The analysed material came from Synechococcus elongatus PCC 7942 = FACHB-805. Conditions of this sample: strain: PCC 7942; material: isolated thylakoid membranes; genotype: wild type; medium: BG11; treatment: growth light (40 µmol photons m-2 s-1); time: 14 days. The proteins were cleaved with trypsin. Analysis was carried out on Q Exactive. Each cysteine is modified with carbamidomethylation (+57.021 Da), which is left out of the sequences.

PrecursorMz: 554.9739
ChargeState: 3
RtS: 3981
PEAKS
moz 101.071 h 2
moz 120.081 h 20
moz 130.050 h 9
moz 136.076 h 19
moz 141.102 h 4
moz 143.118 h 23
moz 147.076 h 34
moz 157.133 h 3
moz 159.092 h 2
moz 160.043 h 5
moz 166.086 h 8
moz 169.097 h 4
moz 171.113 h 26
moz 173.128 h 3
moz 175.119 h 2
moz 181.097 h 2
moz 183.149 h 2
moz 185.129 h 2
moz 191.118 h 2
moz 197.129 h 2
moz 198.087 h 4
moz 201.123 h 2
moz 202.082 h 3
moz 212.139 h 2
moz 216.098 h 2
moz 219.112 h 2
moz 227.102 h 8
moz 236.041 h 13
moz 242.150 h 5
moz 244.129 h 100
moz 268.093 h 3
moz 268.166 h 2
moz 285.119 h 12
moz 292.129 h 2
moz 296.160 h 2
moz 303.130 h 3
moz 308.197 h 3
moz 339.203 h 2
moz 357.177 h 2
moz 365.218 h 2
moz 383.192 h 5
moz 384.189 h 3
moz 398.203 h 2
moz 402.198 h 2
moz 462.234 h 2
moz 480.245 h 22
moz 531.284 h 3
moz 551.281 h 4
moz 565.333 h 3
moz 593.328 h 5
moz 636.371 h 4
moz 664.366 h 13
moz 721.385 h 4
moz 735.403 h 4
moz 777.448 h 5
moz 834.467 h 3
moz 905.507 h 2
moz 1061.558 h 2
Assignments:
mz,ion
101.071,imm Q
130.050,y1-NH3
141.102,internal AP-CO
143.118,a2
147.076,y1
157.133,internal IA-CO
169.097,internal AP
171.113,b2
173.128,internal IS-CO
185.129,internal IA
197.129,internal VP
198.087,internal NT-H2O
201.123,internal IS
202.082,internal SN
216.098,internal NT
227.102,y2-NH3
242.150,b3
244.129,y2
268.166,internal VAP
285.119,internal SNT-H2O
303.130,internal SNT
308.197,internal PPL
339.203,b4
357.177,internal GDIA
365.218,internal VAPP
383.192,internal PLGD
402.198,internal SNTV
480.245,internal PPLGD
593.328,internal PPLGDI
721.385,b8
834.467,b9
905.507,b10
Call: AVAPPLGDIAISNTVPQ
Estimated confidence: 98%
Competing matches: nothing close
Elemental formula: C74H123N19O24
Theoretical neutral mass: 1661.8988 Da
Backbone bonds with an ion: 8 of 16
Precursor neutral mass: 1661.900 Da
Specificity: one end was not made by the enzyme